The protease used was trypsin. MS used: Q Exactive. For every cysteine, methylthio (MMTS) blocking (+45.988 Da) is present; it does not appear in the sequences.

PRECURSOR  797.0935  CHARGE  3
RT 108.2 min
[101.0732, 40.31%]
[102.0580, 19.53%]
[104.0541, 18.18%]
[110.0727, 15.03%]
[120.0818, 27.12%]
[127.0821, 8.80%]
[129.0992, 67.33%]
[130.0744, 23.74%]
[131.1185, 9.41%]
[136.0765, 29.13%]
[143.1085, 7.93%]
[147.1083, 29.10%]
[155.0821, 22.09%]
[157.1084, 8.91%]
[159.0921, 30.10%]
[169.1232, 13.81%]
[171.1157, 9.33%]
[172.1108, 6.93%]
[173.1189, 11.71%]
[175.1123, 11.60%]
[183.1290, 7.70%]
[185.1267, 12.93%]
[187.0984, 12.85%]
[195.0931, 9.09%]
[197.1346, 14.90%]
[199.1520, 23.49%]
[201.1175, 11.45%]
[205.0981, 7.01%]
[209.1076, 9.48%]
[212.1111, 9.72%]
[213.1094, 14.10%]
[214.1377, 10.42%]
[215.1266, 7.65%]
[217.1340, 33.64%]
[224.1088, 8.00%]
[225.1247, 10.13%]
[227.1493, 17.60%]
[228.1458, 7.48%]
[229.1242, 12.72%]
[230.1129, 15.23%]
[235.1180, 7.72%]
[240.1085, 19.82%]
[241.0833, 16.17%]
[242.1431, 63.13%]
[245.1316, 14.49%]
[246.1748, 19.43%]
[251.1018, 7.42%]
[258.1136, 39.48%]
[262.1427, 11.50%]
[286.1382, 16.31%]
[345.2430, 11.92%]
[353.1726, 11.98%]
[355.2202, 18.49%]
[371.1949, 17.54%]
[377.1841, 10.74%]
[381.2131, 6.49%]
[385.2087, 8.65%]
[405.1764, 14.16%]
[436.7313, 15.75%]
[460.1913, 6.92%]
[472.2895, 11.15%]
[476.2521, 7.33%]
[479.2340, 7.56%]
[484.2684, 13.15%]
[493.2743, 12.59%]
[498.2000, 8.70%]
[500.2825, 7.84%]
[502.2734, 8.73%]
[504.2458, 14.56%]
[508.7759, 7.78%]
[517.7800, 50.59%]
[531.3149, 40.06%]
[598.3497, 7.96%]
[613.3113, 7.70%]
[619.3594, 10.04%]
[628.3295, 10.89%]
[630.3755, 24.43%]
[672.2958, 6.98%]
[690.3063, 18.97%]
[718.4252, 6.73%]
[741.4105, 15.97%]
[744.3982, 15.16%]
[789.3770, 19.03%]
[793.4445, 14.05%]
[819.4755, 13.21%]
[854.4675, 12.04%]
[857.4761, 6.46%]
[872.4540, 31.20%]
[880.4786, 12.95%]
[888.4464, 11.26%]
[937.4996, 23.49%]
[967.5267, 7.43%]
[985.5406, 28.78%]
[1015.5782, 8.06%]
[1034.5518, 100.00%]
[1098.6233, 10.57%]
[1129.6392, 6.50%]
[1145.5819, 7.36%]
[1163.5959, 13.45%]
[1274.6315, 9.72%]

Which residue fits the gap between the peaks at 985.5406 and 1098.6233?
Measured gap 113.0827 versus residue mass 113.0841: a match to leucine or isoleucine (L/I).

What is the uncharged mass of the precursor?
Computed: 2388.259 Da. Method: (m/z − 1.00728) × 3.

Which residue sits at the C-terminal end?
Lysine, K.

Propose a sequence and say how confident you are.
MLKEELQLLQEPGSYVGEVVK
Probability: 0.99

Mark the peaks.
1034.5518: y10 | 517.7800: y10++ | 531.3149: y5 | 217.1340: a2 | 872.4540: b7 | 136.0765: Y immonium | 985.5406: b8 | 630.3755: y6 | 937.4996: y9 | 355.2202: b3-H2O | 104.0541: M immonium | 371.1949: int(ELQ) | 286.1382: int(VGE) | 436.7313: b7++ | 744.3982: b6 | 504.2458: int(PGSYV) | 245.1316: b2 | 405.1764: int(PGSY) | 793.4445: y7 | 1163.5959: y11 | 880.4786: y8 | 493.2743: b8++ | 1098.6233: b9 | 1274.6315: y12-NH3 | 502.2734: b4 | 385.2087: int(VGEV) | 508.7759: y10-H2O++ | 967.5267: b8-H2O | 1145.5819: y11-H2O

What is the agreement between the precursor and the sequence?
The error is -1.0 ppm relative to the theoretical m/z of 797.0943.

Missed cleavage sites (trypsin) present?
1 (after K3).